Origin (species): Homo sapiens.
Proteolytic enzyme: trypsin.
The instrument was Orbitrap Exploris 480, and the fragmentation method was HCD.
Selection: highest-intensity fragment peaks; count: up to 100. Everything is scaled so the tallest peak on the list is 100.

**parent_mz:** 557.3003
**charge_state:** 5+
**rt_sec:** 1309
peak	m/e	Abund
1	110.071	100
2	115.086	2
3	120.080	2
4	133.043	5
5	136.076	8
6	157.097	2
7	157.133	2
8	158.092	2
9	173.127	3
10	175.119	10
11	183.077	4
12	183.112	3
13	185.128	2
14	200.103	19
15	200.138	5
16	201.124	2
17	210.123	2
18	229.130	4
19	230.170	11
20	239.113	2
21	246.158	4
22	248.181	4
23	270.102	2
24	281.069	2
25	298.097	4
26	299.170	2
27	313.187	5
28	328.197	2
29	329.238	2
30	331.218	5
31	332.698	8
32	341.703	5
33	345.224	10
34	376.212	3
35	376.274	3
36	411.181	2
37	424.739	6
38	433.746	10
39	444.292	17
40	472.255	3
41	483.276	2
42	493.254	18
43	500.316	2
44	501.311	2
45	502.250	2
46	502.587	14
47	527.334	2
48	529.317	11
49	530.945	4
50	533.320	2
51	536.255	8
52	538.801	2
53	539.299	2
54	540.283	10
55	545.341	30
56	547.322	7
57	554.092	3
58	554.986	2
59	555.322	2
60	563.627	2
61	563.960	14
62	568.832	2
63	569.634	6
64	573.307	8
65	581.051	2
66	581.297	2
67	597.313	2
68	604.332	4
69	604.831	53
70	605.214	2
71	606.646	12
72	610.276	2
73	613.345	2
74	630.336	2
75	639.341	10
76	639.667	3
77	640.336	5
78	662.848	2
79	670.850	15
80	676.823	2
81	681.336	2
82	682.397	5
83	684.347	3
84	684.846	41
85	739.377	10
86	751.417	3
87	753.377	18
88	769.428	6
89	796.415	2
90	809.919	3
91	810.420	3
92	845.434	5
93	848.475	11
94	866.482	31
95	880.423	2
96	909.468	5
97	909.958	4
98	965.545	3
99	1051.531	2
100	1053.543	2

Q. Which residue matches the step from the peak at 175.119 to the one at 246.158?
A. The difference is 71.039, which corresponds to alanine (A), residue mass 71.037.

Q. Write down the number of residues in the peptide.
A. 20 amino acid residues.

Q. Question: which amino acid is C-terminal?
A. It is arginine (R).

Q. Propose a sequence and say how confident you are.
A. (tmt)-VDEYK(tmt)DC(cam)HLAQVPSHTVVAR [0.99]

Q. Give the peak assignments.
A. 110.071 is Imm-H | 133.043 is Imm-C(cam) | 136.076 is Imm-Y | 157.133 is int. LA-CO | 158.092 is y1-NH3 | 173.127 is int. TV-CO | 175.119 is y1 | 183.112 is int. TV-H2O | 185.128 is int. LA | 200.103 is int. AQ | 201.124 is int. TV | 229.130 is y2-NH3 | 230.170 is tag ion | 239.113 is int. HT | 246.158 is y2 | 270.102 is int. C(cam)H-CO | 298.097 is int. C(cam)H | 299.170 is int. AQV | 313.187 is int. LAQ | 328.197 is y3-NH3 | 329.238 is b1 | 332.698 is y6-H2O^2 | 341.703 is y6^2 | 345.224 is y3 | 376.212 is y7-H2O^2 | 411.181 is int. C(cam)HL | 424.739 is y8-H2O^2 | 433.746 is y8^2 | 444.292 is y4 | 483.276 is y9^2 | 502.587 is b8^3 | 527.334 is y5-H2O | 538.801 is b5-NH3^2 | 539.299 is b5-NH3^2 13C | 540.283 is b9^3 | 545.341 is y5 | 547.322 is b5^2 | 563.960 is b10^3 | 573.307 is b3 | 604.831 is b6^2 | 606.646 is b11^3 | 639.667 is b12^3 | 682.397 is y6 | 684.846 is b7^2 | 751.417 is y7-H2O | 753.377 is b8^2 | 769.428 is y7 | 809.919 is b9^2 | 810.420 is b9^2 13C | 845.434 is b10^2 | 848.475 is y8-H2O | 866.482 is y8 | 909.468 is b11^2 | 965.545 is y9

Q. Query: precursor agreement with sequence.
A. The calculated m/z comes out at 557.3000, for an error of +0.5 ppm.